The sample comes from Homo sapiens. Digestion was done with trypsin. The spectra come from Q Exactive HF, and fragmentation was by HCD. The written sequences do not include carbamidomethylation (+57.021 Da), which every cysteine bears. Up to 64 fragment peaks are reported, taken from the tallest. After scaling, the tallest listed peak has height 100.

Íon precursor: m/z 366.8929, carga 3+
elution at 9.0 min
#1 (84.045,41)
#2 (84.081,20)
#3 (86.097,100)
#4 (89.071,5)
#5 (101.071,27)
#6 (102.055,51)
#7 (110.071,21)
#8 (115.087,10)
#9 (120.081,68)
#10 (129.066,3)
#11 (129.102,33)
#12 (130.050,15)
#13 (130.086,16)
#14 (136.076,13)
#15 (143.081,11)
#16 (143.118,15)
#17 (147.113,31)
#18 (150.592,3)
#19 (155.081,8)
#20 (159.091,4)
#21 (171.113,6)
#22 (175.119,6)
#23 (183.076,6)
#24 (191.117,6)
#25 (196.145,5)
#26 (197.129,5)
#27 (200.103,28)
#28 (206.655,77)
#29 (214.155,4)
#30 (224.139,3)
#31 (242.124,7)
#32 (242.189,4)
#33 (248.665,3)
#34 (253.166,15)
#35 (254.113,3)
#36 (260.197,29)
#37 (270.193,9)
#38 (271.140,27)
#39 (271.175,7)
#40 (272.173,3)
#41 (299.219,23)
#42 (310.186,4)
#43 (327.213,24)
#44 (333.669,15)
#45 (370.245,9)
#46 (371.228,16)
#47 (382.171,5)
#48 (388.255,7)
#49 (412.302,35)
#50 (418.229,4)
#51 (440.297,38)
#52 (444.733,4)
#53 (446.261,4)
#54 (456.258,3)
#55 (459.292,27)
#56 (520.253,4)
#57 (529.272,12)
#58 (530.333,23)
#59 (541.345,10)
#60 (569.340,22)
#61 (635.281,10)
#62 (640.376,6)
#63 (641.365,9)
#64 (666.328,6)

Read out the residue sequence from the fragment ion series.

The precursor's neutral mass is 1097.657 Da, given m/z 366.8929 and charge 3+.

y ladder (C-terminus first), start = water + proton (19.018):
y1 147.113: +128.095 = K
y2 260.197: +113.084 = L/I
y3 388.255: +128.058 = Q
y4 459.292: +71.037 = A
y5 530.333: +71.041 = A
Gap between the last y ion and the whole peptide (MH+): 568.33 = a gap of unknown composition

b series from the N-terminal end, starting value H+ (1.007):
b2 270.193: +269.186 = a gap, perhaps L/I + R
b3 327.213: +57.020 = G
b4 440.297: +113.084 = L/I
b5 569.340: +129.043 = E
b6 640.376: +71.036 = A

These singly charged ions give only part of the sequence: (269.186 Da)GLEAAQLK. Leu and Ile weigh the same, so both are written L.

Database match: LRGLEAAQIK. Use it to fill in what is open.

LR weighs 269.185, for the gap of 269.186.
The peptide's calculated mass is 1097.656 Da.

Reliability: confident, 99%
Marked peaks: 84.045 = immonium E-H2O | 84.081 = immonium K-NH3 | 86.097 = immonium L/I | 101.071 = immonium Q | 102.055 = immonium E | 129.102 = y1-H2O | 130.086 = y1-NH3 | 147.113 = y1 | 253.166 = b2-NH3 | 260.197 = y2 | 270.193 = b2 | 271.140 = int AAQ | 299.219 = a3 | 310.186 = b3-NH3 | 327.213 = b3 | 370.245 = y3-H2O | 371.228 = y3-NH3 | 388.255 = y3 | 412.302 = a4 | 440.297 = b4 | 456.258 = int RGLE | 459.292 = y4 | 530.333 = y5 | 541.345 = a5 | 569.340 = b5 | 640.376 = b6 | 641.365 = y6-H2O